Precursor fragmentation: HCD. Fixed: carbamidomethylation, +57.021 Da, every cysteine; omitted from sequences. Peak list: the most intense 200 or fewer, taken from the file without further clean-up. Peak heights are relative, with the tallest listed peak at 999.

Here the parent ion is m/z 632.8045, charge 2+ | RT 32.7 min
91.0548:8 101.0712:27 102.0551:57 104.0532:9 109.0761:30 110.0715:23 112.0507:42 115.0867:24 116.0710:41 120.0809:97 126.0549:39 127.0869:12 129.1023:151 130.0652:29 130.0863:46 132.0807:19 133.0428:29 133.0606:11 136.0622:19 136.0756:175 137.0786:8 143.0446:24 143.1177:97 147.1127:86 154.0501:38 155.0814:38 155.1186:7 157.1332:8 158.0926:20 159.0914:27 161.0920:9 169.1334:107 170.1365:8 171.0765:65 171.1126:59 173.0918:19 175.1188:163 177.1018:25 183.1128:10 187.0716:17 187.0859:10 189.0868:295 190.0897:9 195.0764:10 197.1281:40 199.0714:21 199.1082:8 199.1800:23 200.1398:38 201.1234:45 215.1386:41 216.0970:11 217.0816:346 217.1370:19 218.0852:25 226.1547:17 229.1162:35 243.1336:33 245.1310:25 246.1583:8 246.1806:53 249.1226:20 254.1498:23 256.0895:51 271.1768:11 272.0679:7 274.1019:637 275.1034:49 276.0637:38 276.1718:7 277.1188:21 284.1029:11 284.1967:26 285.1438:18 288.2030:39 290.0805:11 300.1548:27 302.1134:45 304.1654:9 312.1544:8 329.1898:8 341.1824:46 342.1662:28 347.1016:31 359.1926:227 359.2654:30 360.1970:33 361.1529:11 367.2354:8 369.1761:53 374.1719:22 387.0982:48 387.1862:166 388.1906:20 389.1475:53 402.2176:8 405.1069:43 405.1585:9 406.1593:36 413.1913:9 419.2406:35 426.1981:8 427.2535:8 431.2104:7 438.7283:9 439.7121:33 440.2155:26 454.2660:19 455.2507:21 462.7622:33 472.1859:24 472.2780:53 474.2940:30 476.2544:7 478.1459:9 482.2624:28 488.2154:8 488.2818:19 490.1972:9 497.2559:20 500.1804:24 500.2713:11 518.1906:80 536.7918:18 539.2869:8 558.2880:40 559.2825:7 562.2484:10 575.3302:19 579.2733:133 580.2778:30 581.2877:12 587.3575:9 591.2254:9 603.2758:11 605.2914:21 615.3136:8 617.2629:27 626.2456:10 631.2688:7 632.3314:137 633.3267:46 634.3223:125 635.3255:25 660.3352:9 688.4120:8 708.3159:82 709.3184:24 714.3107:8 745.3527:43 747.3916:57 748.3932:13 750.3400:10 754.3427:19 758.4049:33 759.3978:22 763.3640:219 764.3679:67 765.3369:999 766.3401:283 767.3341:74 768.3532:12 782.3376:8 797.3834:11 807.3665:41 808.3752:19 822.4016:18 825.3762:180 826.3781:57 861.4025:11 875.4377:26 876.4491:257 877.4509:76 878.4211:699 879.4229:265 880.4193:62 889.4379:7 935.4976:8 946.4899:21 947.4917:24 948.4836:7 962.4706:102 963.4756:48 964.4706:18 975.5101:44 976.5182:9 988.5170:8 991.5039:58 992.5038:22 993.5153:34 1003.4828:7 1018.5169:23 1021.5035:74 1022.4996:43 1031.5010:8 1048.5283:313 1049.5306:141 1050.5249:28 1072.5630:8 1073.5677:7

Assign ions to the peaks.
102.06 Imm-E, 104.05 Imm-M, 133.04 Imm-C(cam), 143.12 int. GL-28, 158.09 y1-17, 171.11 int. GL, 175.12 y1, 187.07 int. EG, 189.09 a2, 190.09 a2+i, 199.07 b2-18, 217.08 b2, 217.14 int. MI-28, 218.09 b2+i, 245.13 int. MI, 256.09 b3-18, 271.18 y2-17, 272.07 int. EC-18, 274.10 b3, 275.10 b3+i, 284.20 int. GLL, 288.20 y2, 290.08 int. EC, 300.15 int. EGL, 347.10 int. GEC, 359.19 a4, 360.20 a4+i, 369.18 b4-18, 387.19 b4, 388.19 b4+i, 402.22 y3-17, 405.16 int. CMI, 419.24 y3, 439.71 y7^2, 440.22 y7^2+i, 472.28 a5, 482.26 b5-18, 500.27 b5, 539.29 b6-18, 562.25 y4-17, 579.27 y4, 580.28 y4+i, 708.32 y5, 709.32 y5+i, 765.34 y6, 766.34 y6+i, 861.40 y7-17, 878.42 y7, 879.42 y7+i, 880.42 y7+2i, 991.50 y8, 992.50 y8+i, 1031.50 y9-17, 1048.53 y9, 1049.53 y9+i, 1050.52 y9+2i

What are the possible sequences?
SEGLLGECMIR
Est. probability: 99%
Close rivals: nothing close

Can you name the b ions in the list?
b2, b3, b4 and b5.

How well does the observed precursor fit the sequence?
m/z calculated: 632.8048. Resulting error: -0.6 ppm.

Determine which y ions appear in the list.
y1, y2, y3, y4, y5, y6, y7, y8 and y9.

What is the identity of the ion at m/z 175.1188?
The ion at m/z 175.1188 is y1, corresponding to the last residue (R), charge 1+.